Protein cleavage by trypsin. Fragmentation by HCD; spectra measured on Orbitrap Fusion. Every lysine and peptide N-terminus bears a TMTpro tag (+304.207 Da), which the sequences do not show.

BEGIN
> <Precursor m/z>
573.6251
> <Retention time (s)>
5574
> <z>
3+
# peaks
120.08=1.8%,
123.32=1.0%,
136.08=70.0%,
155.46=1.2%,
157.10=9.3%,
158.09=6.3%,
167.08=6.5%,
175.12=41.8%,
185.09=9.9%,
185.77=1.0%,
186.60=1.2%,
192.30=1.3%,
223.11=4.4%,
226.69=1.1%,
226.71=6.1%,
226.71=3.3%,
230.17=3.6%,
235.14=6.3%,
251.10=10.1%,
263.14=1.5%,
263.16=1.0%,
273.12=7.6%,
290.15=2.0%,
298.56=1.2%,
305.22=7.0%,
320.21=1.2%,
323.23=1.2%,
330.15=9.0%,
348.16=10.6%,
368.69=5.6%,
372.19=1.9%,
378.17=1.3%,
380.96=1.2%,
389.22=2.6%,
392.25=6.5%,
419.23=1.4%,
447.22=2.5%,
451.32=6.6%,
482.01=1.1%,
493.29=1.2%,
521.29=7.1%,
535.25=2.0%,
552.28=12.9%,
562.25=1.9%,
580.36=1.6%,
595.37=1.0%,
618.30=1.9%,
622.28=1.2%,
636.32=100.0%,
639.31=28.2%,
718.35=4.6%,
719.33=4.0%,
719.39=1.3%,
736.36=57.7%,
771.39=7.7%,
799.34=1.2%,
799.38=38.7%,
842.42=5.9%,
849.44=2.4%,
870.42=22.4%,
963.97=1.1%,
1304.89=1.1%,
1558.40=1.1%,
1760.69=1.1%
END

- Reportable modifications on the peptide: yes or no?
  Negative.

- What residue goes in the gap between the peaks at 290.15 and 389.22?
  The gap equals 99.07 and corresponds to valine (V), which has a residue mass of 99.07.

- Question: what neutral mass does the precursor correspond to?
  1717.853 Da, i.e. (m/z − 1.00728) × 3.

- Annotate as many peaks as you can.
  b3 (636.32), imm Y (136.08), y6 (736.36), y1 (175.12), b4 (799.38), y5 (639.31), b5 (870.42), y4 (552.28), internal PSY (348.16), internal SY (251.10), internal PS (185.09), internal PS-CO (157.10), internal PSY-H2O (330.15), a4 (771.39), y2-NH3 (273.12), b2 (521.29), whole tag (305.22), internal PS-H2O (167.08), b1 (392.25), y1-NH3 (158.09), internal YV-CO (235.14), a5 (842.42), y6 2+ (368.69), y6-H2O (718.35), internal SY-CO (223.11), y6-NH3 (719.33), y3 (389.22), internal PSYV (447.22), y7 (849.44), y4-NH3 (535.25), y2 (290.15), internal PSYVD (562.25), y3-NH3 (372.19), b3-H2O (618.30), internal YV (263.14), internal YVD (378.17), a2 (493.29), y3-NH3 2+ (186.60), y5-NH3 (622.28)

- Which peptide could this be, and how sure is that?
  1) SEDYALPSYVDR 99%

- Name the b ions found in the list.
  b1, b2, b3, b4 and b5.